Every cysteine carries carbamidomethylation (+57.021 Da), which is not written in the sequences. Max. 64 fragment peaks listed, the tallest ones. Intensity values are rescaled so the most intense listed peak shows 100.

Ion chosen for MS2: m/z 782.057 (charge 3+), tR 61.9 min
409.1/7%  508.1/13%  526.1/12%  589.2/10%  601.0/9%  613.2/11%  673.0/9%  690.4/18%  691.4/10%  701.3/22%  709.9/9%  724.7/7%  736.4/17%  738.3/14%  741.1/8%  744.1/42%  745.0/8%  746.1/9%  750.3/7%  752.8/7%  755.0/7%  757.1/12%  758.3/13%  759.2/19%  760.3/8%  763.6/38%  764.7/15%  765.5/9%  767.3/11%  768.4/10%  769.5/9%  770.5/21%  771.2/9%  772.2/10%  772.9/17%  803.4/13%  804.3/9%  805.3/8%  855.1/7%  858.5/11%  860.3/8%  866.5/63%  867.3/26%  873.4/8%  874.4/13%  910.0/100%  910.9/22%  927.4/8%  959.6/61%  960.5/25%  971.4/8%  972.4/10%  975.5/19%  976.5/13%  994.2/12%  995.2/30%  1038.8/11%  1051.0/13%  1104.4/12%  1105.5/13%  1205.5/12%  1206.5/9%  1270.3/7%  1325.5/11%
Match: GGPGSAVSPYPSFNVSSDVAALHK
How sure: good, 90%
Chemical formula: C104H158N28O34 | Bonds covered: 8 of 23 | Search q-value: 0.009 | Neutral mass: 2343.149 Da | Stretches of unproven order: G1-G4, P9-Y10, P11-V15, S17-K24
Peaks accounted for: 409.1: b6-H2O+, 526.1: b7+, 613.2: b8+, 736.4: y14++ or y7-NH3+, 744.1: b16-H2O++ or y22+++, 752.8: b16++, 866.5: y16++, 873.4: b10+, 910.0: y17++, 927.4: y9+, 959.6: y18++, 995.2: y19++, 1038.8: y20++

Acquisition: The protease here was trypsin. Fragmentation | CID. Fragment m/z values are accurate only to about 0.5.